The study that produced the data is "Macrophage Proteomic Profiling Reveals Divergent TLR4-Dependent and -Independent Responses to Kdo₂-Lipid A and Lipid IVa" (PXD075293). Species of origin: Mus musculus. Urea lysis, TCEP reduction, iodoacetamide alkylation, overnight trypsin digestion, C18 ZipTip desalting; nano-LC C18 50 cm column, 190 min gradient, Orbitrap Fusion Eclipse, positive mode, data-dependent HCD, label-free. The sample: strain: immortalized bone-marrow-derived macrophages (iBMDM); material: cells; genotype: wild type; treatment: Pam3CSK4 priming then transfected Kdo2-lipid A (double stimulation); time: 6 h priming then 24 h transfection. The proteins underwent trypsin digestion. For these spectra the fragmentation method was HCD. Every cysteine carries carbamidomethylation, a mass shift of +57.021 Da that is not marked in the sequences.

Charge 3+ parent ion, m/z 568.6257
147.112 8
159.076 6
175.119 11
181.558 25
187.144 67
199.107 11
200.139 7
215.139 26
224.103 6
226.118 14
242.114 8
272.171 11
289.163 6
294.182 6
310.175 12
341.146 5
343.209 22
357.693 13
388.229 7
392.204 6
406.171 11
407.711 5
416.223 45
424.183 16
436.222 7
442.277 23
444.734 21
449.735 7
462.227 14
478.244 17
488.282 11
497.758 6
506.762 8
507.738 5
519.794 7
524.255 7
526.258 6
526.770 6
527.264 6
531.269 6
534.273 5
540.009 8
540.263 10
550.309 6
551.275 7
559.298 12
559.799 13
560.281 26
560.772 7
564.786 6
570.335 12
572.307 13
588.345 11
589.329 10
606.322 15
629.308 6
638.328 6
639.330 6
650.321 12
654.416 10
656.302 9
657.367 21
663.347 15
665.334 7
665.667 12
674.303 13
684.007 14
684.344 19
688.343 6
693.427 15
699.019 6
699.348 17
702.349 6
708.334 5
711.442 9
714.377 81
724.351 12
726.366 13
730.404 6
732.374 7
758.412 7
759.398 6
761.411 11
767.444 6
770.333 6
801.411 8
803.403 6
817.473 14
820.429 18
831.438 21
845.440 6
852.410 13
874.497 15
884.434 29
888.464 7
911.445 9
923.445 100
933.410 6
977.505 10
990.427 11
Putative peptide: APTSTDTPIYSQVAPR
Confidence: fairly confident, 90%
Other possibilities: none found
Mods: none; Precursor mass error: +1.6 ppm; Intensity explained: 13%; Bond coverage: 8 of 15; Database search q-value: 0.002; Measured neutral mass: 1702.855 Da; Order not shown by the fragments: A1-T7, P8-I9
Explained peaks: 175.119 is y1; 272.171 is y2; 343.209 is y3; 442.277 is y4; 570.335 is y5; 657.367 is y6; 674.303 is b7; 803.403 is y7-17; 820.429 is y7; 884.434 is b9